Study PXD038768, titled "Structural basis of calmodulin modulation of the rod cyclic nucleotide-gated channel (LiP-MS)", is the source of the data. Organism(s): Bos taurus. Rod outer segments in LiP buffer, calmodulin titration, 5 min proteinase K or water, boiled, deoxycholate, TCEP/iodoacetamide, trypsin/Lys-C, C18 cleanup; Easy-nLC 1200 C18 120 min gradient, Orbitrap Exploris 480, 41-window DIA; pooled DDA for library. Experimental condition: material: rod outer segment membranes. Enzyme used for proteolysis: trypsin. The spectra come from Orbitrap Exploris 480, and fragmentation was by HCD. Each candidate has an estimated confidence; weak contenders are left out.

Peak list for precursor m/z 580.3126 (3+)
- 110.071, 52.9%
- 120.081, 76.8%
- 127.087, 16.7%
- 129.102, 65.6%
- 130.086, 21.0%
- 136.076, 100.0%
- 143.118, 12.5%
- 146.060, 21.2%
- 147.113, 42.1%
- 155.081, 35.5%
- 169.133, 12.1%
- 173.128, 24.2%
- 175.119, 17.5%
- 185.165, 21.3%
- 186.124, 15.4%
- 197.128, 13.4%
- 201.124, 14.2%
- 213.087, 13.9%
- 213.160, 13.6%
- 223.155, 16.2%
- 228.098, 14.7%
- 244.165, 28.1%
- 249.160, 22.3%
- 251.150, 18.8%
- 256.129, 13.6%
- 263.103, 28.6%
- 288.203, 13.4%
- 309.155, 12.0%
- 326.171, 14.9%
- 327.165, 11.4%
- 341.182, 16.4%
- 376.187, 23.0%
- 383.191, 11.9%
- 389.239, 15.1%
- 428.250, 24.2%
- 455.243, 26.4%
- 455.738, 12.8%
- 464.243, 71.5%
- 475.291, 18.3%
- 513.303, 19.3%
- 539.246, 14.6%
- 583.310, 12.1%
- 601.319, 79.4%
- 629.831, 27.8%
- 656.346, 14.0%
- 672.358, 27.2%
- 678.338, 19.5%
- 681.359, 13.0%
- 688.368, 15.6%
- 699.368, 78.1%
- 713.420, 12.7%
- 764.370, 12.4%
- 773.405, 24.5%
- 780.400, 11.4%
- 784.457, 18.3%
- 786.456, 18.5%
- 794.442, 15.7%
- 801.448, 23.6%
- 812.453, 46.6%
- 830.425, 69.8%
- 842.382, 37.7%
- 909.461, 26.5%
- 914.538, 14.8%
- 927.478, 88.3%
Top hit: KTSPVEGLPGTAPDLEK
Assignment confidence: almost certain
Next best: none in contention
Modified residues: none; Intensity explained: 54%; Cleavages seen: 9 of 16; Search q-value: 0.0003; Protein: Calcium-transporting ATPase (ATP2B2, A0AAA9TEJ1); Residues: 61-77; Peptide ends: one end was not made by the enzyme; Residues the ladder does not order: K1-V5, E6-G7, P13-D14, L15-E16
Assigned peaks: 127.09 int PG-CO; 129.10 y1-H2O; 130.09 y1-NH3; 147.11 y1; 155.08 int PG; 169.13 int PV-CO; 197.13 int PV; 213.09 int PD; 256.13 int PGT; 326.17 int PVE; 327.17 int PGTA; 341.18 b7-H2O++; 383.19 int PVEG; 389.24 y3; 455.24 y9-H2O++; 464.24 y9++; 513.30 b5; 539.25 int PGTAPD; 583.31 y5-H2O; 601.32 y5; 672.36 y6; 681.36 b7-H2O; 699.37 b7; 773.41 y7; 784.46 a8; 794.44 b8-H2O; 812.45 b8; 830.43 y8; 909.46 y9-H2O; 927.48 y9